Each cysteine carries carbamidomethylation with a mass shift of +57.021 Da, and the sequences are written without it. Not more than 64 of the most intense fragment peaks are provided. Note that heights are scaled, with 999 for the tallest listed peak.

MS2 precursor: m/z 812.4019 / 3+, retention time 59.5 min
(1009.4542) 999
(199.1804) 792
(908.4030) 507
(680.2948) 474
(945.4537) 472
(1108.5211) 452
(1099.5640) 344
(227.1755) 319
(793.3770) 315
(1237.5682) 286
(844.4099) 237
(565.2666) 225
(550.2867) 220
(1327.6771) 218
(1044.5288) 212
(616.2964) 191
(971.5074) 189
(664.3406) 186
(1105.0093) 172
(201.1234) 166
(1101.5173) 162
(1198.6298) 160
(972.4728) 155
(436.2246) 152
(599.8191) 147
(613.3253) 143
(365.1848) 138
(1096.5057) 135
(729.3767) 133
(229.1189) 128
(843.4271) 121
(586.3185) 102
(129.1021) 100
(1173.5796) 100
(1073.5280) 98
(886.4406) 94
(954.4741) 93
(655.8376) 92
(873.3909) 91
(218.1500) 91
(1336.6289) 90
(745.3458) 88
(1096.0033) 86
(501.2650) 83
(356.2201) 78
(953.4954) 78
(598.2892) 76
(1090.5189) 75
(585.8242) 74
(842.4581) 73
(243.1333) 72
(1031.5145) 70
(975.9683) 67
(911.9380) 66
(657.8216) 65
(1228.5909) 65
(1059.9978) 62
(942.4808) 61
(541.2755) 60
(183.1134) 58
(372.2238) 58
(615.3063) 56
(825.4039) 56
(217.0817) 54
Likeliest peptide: LLEEQKTEQVEVTDIDEAM[Oxidation]AK
Probability correct: 99%
Elemental formula: C102H171N25O41S
Monoisotopic mass: 2434.1785 Da
Error: +2.2 ppm
Cleavages seen: 17 of 20
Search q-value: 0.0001
Residues the ladder does not order: K6-T7, A20-K21
Explained peaks: 218.1500 [y2]; 365.1848 [y3]; 436.2246 [y4]; 565.2666 [y5]; 680.2948 [y6]; 793.3770 [y7]; 908.4030 [y8]; 1009.4542 [y9]; 1108.5211 [y10]; 1237.5682 [y11]; 1336.6289 [y12]; 911.9380 [y16^2]; 975.9683 [y17^2]; 1105.0093 [y19^2]; 227.1755 [b2]; 356.2201 [b3]; 613.3253 [b5]; 842.4581 [b7]; 971.5074 [b8]; 1099.5640 [b9]; 550.2867 [b9^2]; 1198.6298 [b10]; 599.8191 [b10^2]; 1327.6771 [b11]; 664.3406 [b11^2]; 129.1021 [y1-H2O]; 201.1234 [y2-NH3]; 372.2238 [y4-CH4SO]; 501.2650 [y5-CH4SO]; 616.2964 [y6-CH4SO]; 729.3767 [y7-CH4SO]; 844.4099 [y8-CH4SO]; 945.4537 [y9-CH4SO]; 1044.5288 [y10-CH4SO]; 1090.5189 [y10-H2O]; 1096.0033 [y19-H2O^2]; 1096.5057 [y19-NH3^2]; 953.4954 [b8-H2O]; 954.4741 [b8-NH3]; 541.2755 [b9-H2O^2]; 655.8376 [b11-NH3^2]; 199.1804 [a2]; 217.0817 [int(TD)]; 229.1189 [int(VE)]; 243.1333 [int(LE)]

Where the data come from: Material from Lathyrus oleraceus was analysed. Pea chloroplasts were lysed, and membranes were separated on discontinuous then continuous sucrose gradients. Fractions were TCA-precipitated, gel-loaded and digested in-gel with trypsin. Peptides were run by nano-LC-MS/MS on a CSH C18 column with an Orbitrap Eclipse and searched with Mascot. Conditions of this sample: material: chloroplast membrane fraction; extract: sucrose gradient membrane fraction, in-gel tryptic digest. The digesting enzyme was trypsin. The experiment used Orbitrap Eclipse as its mass spectrometer.